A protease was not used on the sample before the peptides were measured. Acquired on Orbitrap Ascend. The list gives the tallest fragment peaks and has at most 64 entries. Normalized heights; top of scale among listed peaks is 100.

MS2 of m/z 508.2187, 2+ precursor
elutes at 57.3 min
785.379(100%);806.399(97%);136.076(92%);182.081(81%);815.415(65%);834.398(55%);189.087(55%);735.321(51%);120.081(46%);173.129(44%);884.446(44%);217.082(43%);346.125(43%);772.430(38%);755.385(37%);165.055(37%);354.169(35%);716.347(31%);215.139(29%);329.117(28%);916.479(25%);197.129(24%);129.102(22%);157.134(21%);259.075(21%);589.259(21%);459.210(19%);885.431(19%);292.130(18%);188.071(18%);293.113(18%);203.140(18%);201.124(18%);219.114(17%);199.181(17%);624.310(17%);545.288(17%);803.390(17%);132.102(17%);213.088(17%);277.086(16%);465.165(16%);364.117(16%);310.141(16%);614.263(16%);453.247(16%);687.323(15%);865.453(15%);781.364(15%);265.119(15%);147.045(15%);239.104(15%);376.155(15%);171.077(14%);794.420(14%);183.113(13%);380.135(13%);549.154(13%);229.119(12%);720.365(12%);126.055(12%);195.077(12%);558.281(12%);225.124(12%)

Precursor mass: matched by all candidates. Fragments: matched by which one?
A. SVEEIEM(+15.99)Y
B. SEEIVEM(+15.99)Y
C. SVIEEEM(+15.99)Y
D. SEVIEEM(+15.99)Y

Answer B: SEEIVEM(+15.99)Y. Matched fragment ions of the b and y series: 4 for A, 7 for B, 4 for C and 5 for D.

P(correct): 98%
What each peak is:
136.076,imm(Y)
182.081,y(1)
189.087,a(2)
217.082,b(2)
346.125,b(3)
329.117,y(2)
459.210,b(4)
687.323,b(6)
265.119,y(2)-CH4SO
376.155,int. VEM(+15.99)
558.281,b(5)